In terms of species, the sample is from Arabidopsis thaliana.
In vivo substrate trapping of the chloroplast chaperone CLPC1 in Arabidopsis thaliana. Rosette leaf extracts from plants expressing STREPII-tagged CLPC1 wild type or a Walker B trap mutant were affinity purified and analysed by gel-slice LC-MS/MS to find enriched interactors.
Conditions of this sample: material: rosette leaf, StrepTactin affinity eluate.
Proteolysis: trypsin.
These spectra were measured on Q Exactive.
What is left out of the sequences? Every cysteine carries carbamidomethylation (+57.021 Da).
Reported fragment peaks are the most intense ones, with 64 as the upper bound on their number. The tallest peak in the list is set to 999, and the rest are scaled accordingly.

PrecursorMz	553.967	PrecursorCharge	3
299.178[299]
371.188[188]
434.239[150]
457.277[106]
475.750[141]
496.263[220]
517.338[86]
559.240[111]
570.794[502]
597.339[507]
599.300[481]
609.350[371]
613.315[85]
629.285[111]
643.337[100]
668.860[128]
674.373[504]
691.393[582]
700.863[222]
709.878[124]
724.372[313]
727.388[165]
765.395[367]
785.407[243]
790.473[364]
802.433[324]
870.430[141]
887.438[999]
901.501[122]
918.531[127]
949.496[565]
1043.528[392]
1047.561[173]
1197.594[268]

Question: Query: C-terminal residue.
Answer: It is lysine (K).

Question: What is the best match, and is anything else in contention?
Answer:
1. IQELEEQVSSLEKK (confidence 99%)

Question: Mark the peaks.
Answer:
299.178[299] n/a
371.188[188] b3
434.239[150] n/a
457.277[106] n/a
475.750[141] n/a
496.263[220] n/a
517.338[86] y4
559.240[111] n/a
570.794[502] n/a
597.339[507] n/a
599.300[481] n/a
609.350[371] n/a
613.315[85] b5
629.285[111] n/a
643.337[100] n/a
668.860[128] n/a
674.373[504] y6-17
691.393[582] y6
700.863[222] y12-18^2+
709.878[124] y12^2+
724.372[313] n/a
727.388[165] n/a
765.395[367] y13-17^2+
785.407[243] n/a
790.473[364] y7
802.433[324] n/a
870.430[141] b7
887.438[999] n/a
901.501[122] y8-17
918.531[127] y8
949.496[565] n/a
1043.528[392] n/a
1047.561[173] y9
1197.594[268] n/a
Further peaks fit a co-eluting peptide: YGAGIGPGVYDIHSPR, charge 3, m/z 553.61; its peaks: 496.26 = y4, 609.35 = y5, 887.44 = y7, 1043.53 = y9